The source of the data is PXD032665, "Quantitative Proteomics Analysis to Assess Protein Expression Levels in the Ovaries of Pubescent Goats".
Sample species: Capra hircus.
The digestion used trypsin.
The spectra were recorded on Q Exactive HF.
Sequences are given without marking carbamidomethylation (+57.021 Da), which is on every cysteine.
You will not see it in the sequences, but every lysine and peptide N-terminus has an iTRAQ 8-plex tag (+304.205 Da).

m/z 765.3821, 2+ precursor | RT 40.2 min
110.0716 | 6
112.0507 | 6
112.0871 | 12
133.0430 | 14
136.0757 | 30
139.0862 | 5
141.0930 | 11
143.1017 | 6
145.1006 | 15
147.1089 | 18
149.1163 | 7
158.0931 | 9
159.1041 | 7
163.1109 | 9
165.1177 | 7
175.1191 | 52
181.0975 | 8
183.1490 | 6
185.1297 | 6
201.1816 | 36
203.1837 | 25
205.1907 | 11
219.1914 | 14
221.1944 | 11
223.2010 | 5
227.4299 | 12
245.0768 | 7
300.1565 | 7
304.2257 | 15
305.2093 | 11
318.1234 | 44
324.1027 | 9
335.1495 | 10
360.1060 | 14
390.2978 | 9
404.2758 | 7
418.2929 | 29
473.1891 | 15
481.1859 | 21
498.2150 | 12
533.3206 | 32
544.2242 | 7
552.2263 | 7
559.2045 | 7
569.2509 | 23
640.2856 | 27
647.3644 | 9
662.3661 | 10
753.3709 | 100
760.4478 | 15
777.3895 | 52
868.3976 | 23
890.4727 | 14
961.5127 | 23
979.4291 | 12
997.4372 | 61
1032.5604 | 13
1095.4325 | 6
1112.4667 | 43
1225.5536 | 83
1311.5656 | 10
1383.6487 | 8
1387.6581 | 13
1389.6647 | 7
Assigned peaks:
mz,ion
112.0871,immonium R-NH3
133.0430,immonium C(cam)
136.0757,immonium Y
158.0931,y1-NH3
175.1191,y1
185.1297,internal LA
245.0768,internal DE
300.1565,internal DLA
318.1234,y2-NH3
324.1027,internal YC
335.1495,y2
360.1060,internal DED
390.2978,a1
418.2929,b1
473.1891,internal DEDL
481.1859,y3-NH3
498.2150,y3
533.3206,b2
552.2263,y4-NH3
569.2509,y4
640.2856,y5
662.3661,b3
753.3709,y6
777.3895,b4
868.3976,y7
890.4727,b5
961.5127,b6
979.4291,y8-H2O
997.4372,y8
1032.5604,b7
1095.4325,y9-NH3
1112.4667,y9
Putative IDs:
1) LDEDLAAYCR - almost certain, 99%
Modifications: only the fixed ones
Chemical formula: C58[13C]7H104N17[15N]O22S
Monoisotopic mass: 1528.7498 Da
Mass error: -0.1 ppm
Share of listed intensity explained: 64%
Bonds covered: 9 of 9
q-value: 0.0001
From protein: 2',3'-cyclic-nucleotide 3'-phosphodiesterase (CNP, A0A452DTT0)
Residues: 104-113
Species: Capra hircus
Order taken from the database: none